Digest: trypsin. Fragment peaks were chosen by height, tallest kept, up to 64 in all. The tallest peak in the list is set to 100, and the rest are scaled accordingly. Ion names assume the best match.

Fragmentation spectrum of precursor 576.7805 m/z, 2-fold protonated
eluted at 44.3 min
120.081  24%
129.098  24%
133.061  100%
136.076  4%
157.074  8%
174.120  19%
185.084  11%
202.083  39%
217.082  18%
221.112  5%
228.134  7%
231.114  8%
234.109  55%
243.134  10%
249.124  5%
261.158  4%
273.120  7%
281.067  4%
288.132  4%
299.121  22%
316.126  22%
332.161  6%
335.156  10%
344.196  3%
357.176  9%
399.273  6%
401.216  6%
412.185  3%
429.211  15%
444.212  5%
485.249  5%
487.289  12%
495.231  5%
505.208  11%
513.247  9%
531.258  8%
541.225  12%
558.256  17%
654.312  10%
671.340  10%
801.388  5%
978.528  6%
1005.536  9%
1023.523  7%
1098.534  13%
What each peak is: y1 +N = 133.061; y2 +T = 234.109; y3 +T = 335.156; b2 +NS = 202.083; b3 +N = 316.126; b4 +I = 429.211; b5 +E = 558.256; b6 +L = 671.340; y2-NH3 = 217.082; b4-NH3 = 412.185; b5-NH3 = 541.225; b6-NH3 = 654.312; b7-NH3 = 801.388; a3 = 288.132; a4 = 401.216; internal NI = 228.134; internal FT-H2O = 231.114; internal IE = 243.134; internal FT = 249.124; internal NIE = 357.176; internal SNIE = 444.212; imm F = 120.081
Suggested sequence: NSNIELFTTN
Confidence: 0.99
Other contenders: none close
PTMs: none
Molecular formula: C49H77N13O19
Monoisotopic mass: 1151.5459 Da
Precursor error: +0.5 ppm
Share of listed intensity explained: 65%
Bonds covered: 8 of 9
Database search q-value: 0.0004
Residues the ladder does not order: N1-S2